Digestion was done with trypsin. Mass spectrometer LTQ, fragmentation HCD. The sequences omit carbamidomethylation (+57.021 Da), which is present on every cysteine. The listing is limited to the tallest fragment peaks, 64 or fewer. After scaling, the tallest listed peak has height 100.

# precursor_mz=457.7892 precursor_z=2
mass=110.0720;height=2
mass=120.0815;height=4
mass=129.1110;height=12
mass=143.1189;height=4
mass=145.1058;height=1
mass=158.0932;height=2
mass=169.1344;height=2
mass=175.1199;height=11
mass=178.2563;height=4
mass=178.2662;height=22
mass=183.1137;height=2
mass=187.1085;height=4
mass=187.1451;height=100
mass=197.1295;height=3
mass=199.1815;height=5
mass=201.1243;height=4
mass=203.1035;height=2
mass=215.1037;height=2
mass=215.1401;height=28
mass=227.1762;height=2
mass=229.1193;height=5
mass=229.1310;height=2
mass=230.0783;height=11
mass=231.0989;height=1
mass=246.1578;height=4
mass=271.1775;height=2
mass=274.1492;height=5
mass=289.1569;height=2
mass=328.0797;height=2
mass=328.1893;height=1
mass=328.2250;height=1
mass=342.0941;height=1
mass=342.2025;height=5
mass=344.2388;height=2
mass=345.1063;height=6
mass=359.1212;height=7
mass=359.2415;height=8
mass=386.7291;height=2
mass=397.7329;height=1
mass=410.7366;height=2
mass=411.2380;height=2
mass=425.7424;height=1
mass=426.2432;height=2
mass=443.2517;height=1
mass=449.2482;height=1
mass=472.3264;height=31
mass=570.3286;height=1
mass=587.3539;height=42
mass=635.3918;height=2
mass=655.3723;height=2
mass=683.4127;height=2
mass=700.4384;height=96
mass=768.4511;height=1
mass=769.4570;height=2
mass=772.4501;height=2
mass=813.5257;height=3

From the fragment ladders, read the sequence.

The precursor appears at m/z 457.7892 with charge 2+; its neutral mass is 913.564 Da.

From the C-terminus, the y series, with water plus one proton (19.018) as its origin:
y1 175.1199: +156.1021 = R
y2 246.1578: +71.0379 = A
y3 359.2415: +113.0837 = L/I
y4 472.3264: +113.0849 = L/I
y5 587.3539: +115.0275 = D
y6 700.4384: +113.0845 = L/I
y7 813.5257: +113.0873 = L/I
From the last y ion to the whole peptide (MH+): 101.05 = T

In the b series, reading runs from the N-terminus and begins at a proton (1.007):
b2 215.1401: +214.1328 = maybe L/I + T; order not shown
b3 328.2250: +113.0849 = L/I
b4 443.2517: +115.0267 = D

It matches TLLDLLAR, which is 913.560 Da by calculation. Note that the steps do not separate L from I.

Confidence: confident
Peak assignments: {"158.0932": "y1-NH3", "175.1199": "y1", "187.1451": "a2", "197.1295": "b2-H2O", "199.1815": "internal LL-CO", "201.1243": "internal LD-CO", "215.1401": "b2", "227.1762": "internal LL", "229.1193": "internal LD", "229.1310": "y2-NH3", "246.1578": "y2", "328.2250": "b3", "342.2025": "internal LLD", "359.2415": "y3", "443.2517": "b4", "472.3264": "y4", "570.3286": "y5-NH3", "587.3539": "y5", "683.4127": "y6-NH3", "700.4384": "y6", "813.5257": "y7"}